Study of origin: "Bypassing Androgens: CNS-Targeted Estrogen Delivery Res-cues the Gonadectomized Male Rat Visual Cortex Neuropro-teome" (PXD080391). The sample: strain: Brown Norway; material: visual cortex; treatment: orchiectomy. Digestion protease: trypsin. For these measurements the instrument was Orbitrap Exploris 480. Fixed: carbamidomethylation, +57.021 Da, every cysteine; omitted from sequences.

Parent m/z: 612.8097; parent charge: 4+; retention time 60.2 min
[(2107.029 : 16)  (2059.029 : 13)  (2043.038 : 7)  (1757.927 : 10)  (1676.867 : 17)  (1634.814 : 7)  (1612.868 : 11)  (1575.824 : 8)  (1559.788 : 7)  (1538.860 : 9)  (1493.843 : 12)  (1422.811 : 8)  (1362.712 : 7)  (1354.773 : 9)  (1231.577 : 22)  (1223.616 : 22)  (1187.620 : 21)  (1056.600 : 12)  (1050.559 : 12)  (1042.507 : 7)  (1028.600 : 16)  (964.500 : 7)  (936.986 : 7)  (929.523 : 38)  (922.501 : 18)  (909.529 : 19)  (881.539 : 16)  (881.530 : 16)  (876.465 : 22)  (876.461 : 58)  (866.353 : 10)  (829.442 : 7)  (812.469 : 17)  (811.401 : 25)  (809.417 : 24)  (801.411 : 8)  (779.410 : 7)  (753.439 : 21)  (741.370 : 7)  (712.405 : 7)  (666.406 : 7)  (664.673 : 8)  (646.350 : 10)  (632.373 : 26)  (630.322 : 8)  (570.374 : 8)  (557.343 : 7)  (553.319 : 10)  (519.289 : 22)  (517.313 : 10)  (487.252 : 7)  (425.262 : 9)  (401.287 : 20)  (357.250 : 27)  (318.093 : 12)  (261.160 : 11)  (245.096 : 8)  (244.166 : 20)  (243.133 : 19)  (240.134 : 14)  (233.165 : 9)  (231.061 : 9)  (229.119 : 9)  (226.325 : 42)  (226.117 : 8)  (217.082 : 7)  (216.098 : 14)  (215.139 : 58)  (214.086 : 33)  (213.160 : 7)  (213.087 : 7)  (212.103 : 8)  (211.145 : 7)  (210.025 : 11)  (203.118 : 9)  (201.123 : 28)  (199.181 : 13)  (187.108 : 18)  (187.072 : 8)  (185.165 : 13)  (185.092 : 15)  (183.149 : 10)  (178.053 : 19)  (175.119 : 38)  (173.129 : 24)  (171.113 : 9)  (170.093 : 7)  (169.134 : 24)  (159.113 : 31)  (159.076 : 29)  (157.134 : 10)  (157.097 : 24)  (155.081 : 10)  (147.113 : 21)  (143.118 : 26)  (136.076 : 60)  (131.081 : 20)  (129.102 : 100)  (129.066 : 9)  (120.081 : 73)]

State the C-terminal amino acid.
That is arginine (R).

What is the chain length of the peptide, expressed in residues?
The peptide is 22 residues long.

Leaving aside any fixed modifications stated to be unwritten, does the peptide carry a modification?
Affirmative: oxidation on M16.

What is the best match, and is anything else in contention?
ELVDDSITNVKKDDPM(+15.99)LLSSGR, probability 0.99

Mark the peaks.
- 175.12: y1
- 519.29: y5
- 632.37: y6
- 779.41: y7
- 876.46: y8
- 1362.71: y12
- 1575.82: y14
- 1676.87: y15
- 664.67: y18 3+
- 2107.03: y19
- 243.13: b2
- 2043.04: b18
- 812.47: y8-CH4SO
- 1612.87: y15-CH4SO
- 215.14: a2

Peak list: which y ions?
y1, y5, y6, y7, y8, y12, y14, y15, y18 and y19.

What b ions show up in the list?
b2 and b18.